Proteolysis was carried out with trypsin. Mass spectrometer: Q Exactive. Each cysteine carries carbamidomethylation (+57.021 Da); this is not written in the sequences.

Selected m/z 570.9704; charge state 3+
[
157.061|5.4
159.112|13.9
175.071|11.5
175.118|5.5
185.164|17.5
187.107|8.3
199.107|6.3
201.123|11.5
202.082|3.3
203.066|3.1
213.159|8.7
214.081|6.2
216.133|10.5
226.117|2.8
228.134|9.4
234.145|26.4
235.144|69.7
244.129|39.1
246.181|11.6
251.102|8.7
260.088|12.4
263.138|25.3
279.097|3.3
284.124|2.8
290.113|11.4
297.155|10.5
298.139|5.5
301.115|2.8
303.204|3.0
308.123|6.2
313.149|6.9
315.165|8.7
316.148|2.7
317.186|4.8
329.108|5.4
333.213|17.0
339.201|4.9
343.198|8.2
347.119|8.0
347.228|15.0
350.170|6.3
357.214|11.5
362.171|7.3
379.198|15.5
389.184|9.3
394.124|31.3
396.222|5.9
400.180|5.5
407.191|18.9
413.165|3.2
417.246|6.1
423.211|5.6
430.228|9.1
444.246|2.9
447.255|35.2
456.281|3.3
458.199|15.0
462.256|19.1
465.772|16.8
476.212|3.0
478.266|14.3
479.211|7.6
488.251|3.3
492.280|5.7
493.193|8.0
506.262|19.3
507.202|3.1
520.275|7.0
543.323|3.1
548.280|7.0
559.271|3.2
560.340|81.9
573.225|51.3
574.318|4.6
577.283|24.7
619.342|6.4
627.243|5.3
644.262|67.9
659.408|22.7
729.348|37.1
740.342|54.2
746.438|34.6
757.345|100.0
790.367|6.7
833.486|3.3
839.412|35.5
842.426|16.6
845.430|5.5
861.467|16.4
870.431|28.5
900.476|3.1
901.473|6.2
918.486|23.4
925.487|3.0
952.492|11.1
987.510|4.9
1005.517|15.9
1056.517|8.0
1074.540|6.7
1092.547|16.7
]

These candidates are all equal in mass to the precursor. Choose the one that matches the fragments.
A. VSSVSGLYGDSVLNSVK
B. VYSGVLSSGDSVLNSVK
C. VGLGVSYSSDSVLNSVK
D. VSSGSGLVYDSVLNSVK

B
Match counts for b and y ions: 9 for A, 15 for B, 7 for C and 8 for D.

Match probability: 99%
Annotation: y2 at 246.181, y3 at 333.213, y4 at 447.255, y5 at 560.340, y6 at 659.408, y7 at 746.438, y8 at 861.467, y9 at 918.486, y10 at 1005.517, y11 at 1092.547, b2 at 263.138, b3 at 350.170, b4 at 407.191, b5 at 506.262, b6 at 619.342, y4-NH3 at 430.228, y9-H2O at 900.476, y10-H2O at 987.510, y11-H2O at 1074.540, b4-H2O at 389.184, b5-H2O at 488.251, a2 at 235.144, a4 at 379.198, a5 at 478.266, internal SGV-H2O at 226.117, internal SGV at 244.129, internal SGD at 260.088, internal YSG-H2O at 290.113, internal LNS-H2O at 297.155, internal YSG at 308.123, internal LNS at 315.165, internal SSGD at 347.119, internal SGVL at 357.214
Likely co-fragmented peptide: DRGEDALIVYDDLSK, charge 3, m/z 570.28; its peaks: y2 at 234.145, y3 at 347.228, b4 at 458.199, y4 at 462.256, b5 at 573.225, y5 at 577.283, b6 at 644.262, y6 at 740.342, b7 at 757.345, y7 at 839.412, b8 at 870.431, y8 at 952.492